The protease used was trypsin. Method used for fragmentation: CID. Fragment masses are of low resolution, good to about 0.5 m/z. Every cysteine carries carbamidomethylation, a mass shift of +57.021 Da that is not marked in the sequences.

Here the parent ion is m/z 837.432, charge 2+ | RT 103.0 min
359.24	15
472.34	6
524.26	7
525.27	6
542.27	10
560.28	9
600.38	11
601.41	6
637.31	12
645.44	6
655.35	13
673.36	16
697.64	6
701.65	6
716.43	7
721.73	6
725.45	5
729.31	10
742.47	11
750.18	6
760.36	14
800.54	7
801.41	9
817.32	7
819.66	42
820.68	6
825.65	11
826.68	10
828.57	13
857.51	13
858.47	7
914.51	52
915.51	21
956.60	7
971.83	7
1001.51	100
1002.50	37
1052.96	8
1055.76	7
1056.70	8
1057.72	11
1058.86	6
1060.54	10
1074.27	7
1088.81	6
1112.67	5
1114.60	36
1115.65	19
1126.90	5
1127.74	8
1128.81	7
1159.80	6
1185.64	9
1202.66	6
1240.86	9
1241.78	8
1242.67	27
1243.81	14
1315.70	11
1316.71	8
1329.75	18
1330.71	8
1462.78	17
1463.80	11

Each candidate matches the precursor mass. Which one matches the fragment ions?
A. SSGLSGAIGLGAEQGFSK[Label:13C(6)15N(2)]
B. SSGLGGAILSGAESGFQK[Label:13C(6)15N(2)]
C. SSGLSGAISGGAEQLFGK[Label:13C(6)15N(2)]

Answer C: SSGLSGAISGGAEQLFGK[Label:13C(6)15N(2)].

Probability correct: 99%
Fragment ions:
y3 359.24
y4 472.34
y5 600.38
y6 729.31
y7 800.54
y8 857.51
y9 914.51
y10 1001.51
y11 1114.60
y12 1185.64
y13 1242.67
y14 1329.75
b7 560.28
b8 673.36
b9 760.36
b10 817.32
b14 1202.66
b15 1315.70
b16 1462.78
b7-H2O 542.27
b8-H2O 655.35
b9-H2O 742.47
a8 645.44
precursor-H2O++ 828.57
y8 isotope 858.47
y9 isotope 915.51
y10 isotope 1002.50
y11 isotope 1115.65
y13 isotope 1243.81
b15 isotope 1316.71
y14 isotope 1330.71
b16 isotope 1463.80